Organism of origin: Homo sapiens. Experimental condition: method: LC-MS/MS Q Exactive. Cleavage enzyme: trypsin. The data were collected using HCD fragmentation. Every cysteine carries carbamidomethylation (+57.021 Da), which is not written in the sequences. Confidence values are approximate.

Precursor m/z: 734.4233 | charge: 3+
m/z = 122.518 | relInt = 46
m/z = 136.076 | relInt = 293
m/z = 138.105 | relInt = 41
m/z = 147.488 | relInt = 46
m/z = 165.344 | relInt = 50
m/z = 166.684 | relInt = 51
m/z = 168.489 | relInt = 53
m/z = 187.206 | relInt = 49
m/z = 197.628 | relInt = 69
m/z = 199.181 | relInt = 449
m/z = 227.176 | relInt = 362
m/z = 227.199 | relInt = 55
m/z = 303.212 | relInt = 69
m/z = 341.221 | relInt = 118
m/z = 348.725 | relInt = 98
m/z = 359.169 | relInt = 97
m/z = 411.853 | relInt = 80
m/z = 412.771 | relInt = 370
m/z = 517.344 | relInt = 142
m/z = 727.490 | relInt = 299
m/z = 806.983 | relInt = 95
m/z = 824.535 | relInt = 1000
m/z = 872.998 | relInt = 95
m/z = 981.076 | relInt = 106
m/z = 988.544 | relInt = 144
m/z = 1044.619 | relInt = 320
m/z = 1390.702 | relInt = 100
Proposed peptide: LLMNLILM[Oxidation]QAGYPPITIRK
Confidence in the match: favoured
Could also be: LLM[Oxidation]NLILMQAGYPPITIRK (outside chance)
The fragments leave the site open.
From protein: Protein adenylyltransferase FICD (FICD, Q9BVA6)
Position in protein: 375-393
Observed mass: 2200.248 Da
Marked peaks (top candidate): y2 303.212 | y4 517.344 | y6 727.490 | y7 824.535 | y7²⁺ 412.771 | y9 1044.619 | b2 227.176 | a2 199.181 | imm. Y 136.076